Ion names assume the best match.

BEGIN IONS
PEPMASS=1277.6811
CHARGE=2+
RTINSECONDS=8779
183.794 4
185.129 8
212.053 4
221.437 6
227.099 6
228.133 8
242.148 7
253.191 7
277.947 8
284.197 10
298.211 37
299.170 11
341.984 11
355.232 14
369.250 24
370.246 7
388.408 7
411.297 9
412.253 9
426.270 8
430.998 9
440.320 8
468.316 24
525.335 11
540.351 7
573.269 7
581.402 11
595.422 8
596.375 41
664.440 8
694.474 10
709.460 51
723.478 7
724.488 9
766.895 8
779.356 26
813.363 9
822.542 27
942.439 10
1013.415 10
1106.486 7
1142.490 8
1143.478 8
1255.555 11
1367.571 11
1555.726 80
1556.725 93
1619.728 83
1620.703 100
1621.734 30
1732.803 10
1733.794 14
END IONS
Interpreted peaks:
185.129 → b2
284.197 → LAV internal
298.211 → b3
299.170 → AVQ internal
355.232 → QIL internal
369.250 → b4
412.253 → LAVQ internal
440.320 → a5
468.316 → b5
596.375 → b6
709.460 → b7
779.356 → y7
822.542 → b8
1555.726 → y15-CH4SO
1556.725 → y15-CH4SO+i
1619.728 → y15
1732.803 → y16
1733.794 → y16+i
Peptide call: ALLAVQILLPGVSSSYYGDEIAM(ox)K
How sure: 90%
Not ruled out: none found
Modified residues: oxidation on M23
Molecular formula: C116H188N26O36S
Monoisotopic mass: 2553.3400 Da
Intensity explained: 59%
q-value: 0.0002
Precursor neutral mass: 2553.348 Da

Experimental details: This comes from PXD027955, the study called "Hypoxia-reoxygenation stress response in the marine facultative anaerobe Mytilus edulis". The material is from Mytilus edulis. The sample: material: digestive gland mitochondria; extract: phosphoprotein enrichment; treatment: hypoxia-reoxygenation (10 min anoxia, 15 min reoxygenation). The protein sample was treated with trypsin for digestion. Source instrument: Q Exactive.